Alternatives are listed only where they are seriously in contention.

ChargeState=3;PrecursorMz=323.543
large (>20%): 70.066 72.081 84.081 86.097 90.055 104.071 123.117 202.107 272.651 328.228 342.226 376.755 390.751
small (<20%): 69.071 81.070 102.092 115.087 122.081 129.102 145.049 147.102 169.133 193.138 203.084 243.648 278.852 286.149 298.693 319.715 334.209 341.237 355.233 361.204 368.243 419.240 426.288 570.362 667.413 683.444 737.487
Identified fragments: 90.055 y1 +A; 683.444 b6; 342.226 b6++; 390.751 b7++ +P; 70.066 imm(P); 72.081 imm(V); 84.081 imm(K-NH3); 86.097 imm(L/I)
Best hit: KEKLIAPVA (confidence 90%)
Modifications: none | Chemical formula: C45H81N11O12 | Calculated monoisotopic mass: 967.6066 Da | Bond coverage: 3 of 8 | Source protein: L-lactate dehydrogenase B chain (LDHB, P07195) | Protein positions: 5-13 | Species: Homo sapiens | Observed mass: 967.607 Da | Order not fixed by the main ion series: K1-A6

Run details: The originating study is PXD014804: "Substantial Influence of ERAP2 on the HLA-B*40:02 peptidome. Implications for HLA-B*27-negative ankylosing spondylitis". Sample: Homo sapiens. The spectra come from peptides that were not subjected to protease digestion. Instrument: Q Exactive; fragmentation: HCD.